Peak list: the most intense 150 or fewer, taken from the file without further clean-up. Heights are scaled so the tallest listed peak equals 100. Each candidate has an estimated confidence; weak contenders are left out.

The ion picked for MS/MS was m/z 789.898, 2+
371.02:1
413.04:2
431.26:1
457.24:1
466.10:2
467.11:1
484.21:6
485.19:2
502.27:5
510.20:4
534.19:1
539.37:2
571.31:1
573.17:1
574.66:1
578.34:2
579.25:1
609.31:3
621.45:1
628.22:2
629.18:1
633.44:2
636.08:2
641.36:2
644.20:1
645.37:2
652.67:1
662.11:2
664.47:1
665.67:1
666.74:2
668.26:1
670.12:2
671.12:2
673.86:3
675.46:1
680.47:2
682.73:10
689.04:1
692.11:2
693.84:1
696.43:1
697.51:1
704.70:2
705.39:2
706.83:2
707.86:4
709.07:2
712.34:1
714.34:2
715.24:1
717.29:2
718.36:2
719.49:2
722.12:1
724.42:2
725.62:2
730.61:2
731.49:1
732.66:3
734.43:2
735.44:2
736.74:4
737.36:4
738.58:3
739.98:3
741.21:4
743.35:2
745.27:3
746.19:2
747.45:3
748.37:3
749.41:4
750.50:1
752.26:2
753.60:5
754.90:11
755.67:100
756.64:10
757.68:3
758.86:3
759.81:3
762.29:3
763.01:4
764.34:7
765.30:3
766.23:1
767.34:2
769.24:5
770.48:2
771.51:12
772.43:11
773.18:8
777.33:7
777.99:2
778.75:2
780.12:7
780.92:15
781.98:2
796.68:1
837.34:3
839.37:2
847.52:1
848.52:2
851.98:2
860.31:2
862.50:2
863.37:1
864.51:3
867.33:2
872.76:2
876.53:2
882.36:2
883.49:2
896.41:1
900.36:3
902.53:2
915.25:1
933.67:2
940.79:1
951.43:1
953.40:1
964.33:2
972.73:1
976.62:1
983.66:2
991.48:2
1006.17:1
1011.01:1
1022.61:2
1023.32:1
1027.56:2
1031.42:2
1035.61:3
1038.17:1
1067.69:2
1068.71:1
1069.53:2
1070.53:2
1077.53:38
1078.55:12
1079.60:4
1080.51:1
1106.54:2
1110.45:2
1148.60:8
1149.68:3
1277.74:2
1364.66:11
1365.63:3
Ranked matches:
#1 TLSEAPIEEVFTDK (almost certain, 99%)
Bonds covered: 6 of 13
Residues whose order the peaks leave open: T1-L2, S3-E4, P6-I7, F11-K14
Assigned peaks: 484.21 [b5-H2O], 485.19 [b5-H2O M+1], 502.27 [b5], 510.20 [y4], 609.31 [y5], 682.73 [y12++], 780.92 [precursor-H2O++], 867.33 [y7], 1069.53 [b10], 1077.53 [y9], 1078.55 [y9 M+1], 1148.60 [y10], 1149.68 [y10 M+1], 1364.66 [y12], 1365.63 [y12 M+1]

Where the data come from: Digestion of the proteins employed trypsin. Frag. method: CID. Fragment tolerance: 0.5 m/z.